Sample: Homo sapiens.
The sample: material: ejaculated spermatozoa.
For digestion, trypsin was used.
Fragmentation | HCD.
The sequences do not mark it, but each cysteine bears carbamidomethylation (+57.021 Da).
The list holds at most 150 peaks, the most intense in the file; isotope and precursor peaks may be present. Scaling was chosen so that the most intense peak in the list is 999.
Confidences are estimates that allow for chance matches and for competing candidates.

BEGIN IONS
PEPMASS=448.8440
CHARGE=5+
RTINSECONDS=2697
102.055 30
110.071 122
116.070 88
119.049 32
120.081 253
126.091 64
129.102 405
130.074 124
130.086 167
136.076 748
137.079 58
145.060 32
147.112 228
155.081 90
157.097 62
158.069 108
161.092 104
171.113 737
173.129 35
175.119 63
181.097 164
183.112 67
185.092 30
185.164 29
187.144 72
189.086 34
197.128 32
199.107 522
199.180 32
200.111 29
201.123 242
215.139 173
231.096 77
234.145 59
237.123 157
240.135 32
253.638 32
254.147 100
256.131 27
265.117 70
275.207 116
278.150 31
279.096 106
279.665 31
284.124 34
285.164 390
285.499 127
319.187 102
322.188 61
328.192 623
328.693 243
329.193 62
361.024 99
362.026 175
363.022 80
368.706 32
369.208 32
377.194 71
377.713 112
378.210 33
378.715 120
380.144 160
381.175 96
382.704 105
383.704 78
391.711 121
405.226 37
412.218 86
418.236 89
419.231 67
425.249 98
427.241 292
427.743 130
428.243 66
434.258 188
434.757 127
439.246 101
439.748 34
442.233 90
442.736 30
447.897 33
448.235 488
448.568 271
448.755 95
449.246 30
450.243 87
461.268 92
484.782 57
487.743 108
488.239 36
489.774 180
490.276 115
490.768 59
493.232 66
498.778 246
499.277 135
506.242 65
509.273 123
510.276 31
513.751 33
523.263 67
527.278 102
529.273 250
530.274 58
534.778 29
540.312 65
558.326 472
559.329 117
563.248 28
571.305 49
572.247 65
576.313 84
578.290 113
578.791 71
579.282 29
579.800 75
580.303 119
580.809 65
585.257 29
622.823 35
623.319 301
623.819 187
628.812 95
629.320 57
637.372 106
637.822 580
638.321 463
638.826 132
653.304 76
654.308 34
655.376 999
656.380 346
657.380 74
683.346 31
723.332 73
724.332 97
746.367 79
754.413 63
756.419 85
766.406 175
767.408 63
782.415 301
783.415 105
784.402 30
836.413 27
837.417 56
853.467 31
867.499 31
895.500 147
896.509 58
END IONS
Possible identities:
* EKRDPGVITYDLPTPPGEKK: 99%
PTMs: none; Monoisotopic mass: 2239.1848 Da; Mass error: -0.5 ppm; Cleavages seen: 14 of 19; Precursor neutral mass: 2239.184 Da; Order not fixed by the main ion series: E1-D4, P5-G6, G17-E18
Annotation:
- 147.112: y_1
- 275.207: y_2
- 461.268: y_4
- 558.326: y_5
- 279.665: y_5++
- 655.376: y_6
- 328.192: y_6++
- 756.419: y_7
- 378.715: y_7++
- 853.467: y_8
- 427.241: y_8++
- 285.164: y_8+++
- 622.823: y_11++
- 571.305: y_16+++
- 529.273: b_4
- 683.346: b_6
- 782.415: b_7
- 391.711: b_7++
- 895.500: b_8
- 498.778: b_9++
- 580.303: b_10++
- 637.822: b_11++
- 129.102: y_1-H2O
- 130.086: y_1-NH3
- 540.312: y_5-H2O
- 637.372: y_6-H2O
- 319.187: y_6-H2O++
- 418.236: y_8-H2O++
- 240.135: b_2-H2O
- 256.131: b_4-H2O++
- 382.704: b_7-H2O++
- 439.246: b_8-H2O++
- 489.774: b_9-H2O++
- 628.812: b_11-H2O++
- 784.402: b_14-H2O++
- 102.055: a_1
- 867.499: a_8
- 155.081: internal-PG
- 157.097: internal-GV
- 171.113: internal-PT-CO
- 181.097: internal-PT-H2O
- 187.144: internal-IT-CO
- 197.128: internal-IT-H2O
- 199.107: internal-PT
- 215.139: internal-IT
- 237.123: internal-TY-CO
- 254.147: internal-PGV
- 265.117: internal-TY
- 279.096: internal-YD
- 284.124: internal-PGE
- 380.144: internal-TYD
- 381.175: internal-PPGE
- 412.218: internal-PGEK
- 509.273: internal-PPGEK
- 136.076: Y immonium
- 137.079: Y immonium iso1
- 200.111: internal-PT iso1
- 285.499: y_8+++ iso1
- 328.693: y_6++ iso1
- 329.193: y_6++ iso2
- 427.743: y_8++ iso1
- 428.243: y_8++ iso2
- 439.748: b_8-H2O++ iso1
- 490.276: b_9-H2O++ iso1
- 499.277: b_9++ iso1
- 510.276: internal-PPGEK iso1
- 530.274: b_4 iso1
- 559.329: y_5 iso1
- 580.809: b_10++ iso1
- 629.320: b_11-H2O++ iso1
- 638.321: b_11++ iso1
- 638.826: b_11++ iso2
- 656.380: y_6 iso1
- 657.380: y_6 iso2
- 783.415: b_7 iso1
- 896.509: b_8 iso1